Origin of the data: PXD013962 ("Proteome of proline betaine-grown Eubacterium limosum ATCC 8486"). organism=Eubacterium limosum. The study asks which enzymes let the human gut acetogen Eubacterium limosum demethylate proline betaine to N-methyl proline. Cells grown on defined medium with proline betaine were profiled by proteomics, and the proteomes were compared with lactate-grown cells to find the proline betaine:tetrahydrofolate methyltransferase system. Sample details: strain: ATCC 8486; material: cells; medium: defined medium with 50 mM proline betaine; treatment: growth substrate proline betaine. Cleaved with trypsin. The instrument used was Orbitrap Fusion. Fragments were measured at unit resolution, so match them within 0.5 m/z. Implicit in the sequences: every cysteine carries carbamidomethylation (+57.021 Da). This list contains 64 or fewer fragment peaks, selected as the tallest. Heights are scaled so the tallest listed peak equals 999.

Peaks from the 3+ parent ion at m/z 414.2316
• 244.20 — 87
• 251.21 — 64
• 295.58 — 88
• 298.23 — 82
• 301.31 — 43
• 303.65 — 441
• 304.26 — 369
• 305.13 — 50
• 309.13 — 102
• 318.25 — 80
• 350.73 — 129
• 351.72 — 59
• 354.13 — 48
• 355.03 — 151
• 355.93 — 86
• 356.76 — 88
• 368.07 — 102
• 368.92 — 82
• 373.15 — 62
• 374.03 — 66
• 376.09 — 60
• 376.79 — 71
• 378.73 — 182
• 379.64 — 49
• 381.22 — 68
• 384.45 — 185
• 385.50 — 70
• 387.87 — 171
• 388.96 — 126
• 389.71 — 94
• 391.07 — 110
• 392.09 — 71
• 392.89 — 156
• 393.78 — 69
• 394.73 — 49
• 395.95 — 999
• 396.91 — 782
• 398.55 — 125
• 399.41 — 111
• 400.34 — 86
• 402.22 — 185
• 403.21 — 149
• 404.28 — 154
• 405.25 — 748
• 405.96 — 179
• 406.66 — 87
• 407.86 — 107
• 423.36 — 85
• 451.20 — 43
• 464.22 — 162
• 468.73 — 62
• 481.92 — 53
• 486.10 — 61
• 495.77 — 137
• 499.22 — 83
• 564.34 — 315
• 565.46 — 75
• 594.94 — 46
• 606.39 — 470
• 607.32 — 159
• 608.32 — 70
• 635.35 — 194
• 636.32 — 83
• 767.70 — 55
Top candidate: LHAEIAPQHPK, almost certain, 99%
PTMs: none; Mass error: +0.5 ppm; Cleavages seen: 5 of 10; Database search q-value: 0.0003
Assignments: [(244.20, "y2"), (381.22, "y3"), (606.39, "y5"), (303.65, "y5++"), (395.95, "y7++"), (495.77, "y9++"), (251.21, "b2"), (451.20, "b4"), (635.35, "b6"), (318.25, "b6++"), (499.22, "b9++"), (564.34, "b5 or y10++"), (607.32, "y5 M+1"), (636.32, "b6 M+1")]